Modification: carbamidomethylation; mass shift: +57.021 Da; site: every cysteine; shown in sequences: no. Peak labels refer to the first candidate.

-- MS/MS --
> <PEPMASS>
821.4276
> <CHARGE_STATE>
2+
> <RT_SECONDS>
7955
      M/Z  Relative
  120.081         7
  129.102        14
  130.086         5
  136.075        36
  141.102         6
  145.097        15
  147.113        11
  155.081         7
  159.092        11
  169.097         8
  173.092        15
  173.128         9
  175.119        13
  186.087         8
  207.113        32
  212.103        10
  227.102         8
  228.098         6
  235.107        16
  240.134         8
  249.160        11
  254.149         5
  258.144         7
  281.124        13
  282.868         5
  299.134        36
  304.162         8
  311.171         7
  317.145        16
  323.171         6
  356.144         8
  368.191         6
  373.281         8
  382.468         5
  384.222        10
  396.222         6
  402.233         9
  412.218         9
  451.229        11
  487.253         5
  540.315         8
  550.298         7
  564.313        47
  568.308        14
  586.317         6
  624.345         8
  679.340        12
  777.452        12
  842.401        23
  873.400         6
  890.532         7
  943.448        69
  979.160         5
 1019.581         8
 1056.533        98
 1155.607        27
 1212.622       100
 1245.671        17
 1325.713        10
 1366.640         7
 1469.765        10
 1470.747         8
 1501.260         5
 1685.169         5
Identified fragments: 175.119 = y1 +R, 304.162 = y2 +E, 451.229 = y3 +F, 564.313 = y4 +L, 679.340 = y5 +D, 842.401 = y6 +Y, 943.448 = y7 +T, 1056.533 = y8 +L, 1155.607 = y9 +V, 1212.622 = y10 +G, 1325.713 = y11 +I, 1469.765 = y13 +GS, 173.092 = b2 +AT, 317.145 = b4 +GS, 487.253 = b6 +IG, 586.317 = b7 +V, 155.081 = b2-H2O, 212.103 = b3-H2O, 299.134 = b4-H2O, 412.218 = b5-H2O, 568.308 = b7-H2O, 145.097 = a2, 240.134 = int GSI-H2O, 258.144 = int GSI, 120.081 = Imm-F, 136.075 = Imm-Y
Proposed sequence: ATGSIGVLTYDLFER
Est. probability: 0.99
PTMs: none; Molecular formula: C74H116N18O24; Calculated monoisotopic mass: 1640.8410 Da; Share of listed intensity explained: 65%; Species: Sparus aurata; Residues whose order the peaks leave open: A1-T2, G3-S4

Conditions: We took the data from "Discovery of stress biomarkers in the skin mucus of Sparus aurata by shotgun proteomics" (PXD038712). Organism(s): Sparus aurata. Conditions of this sample: material: skin mucus; treatment: hypoxia. The proteins underwent trypsin digestion. Instrument | Q Exactive.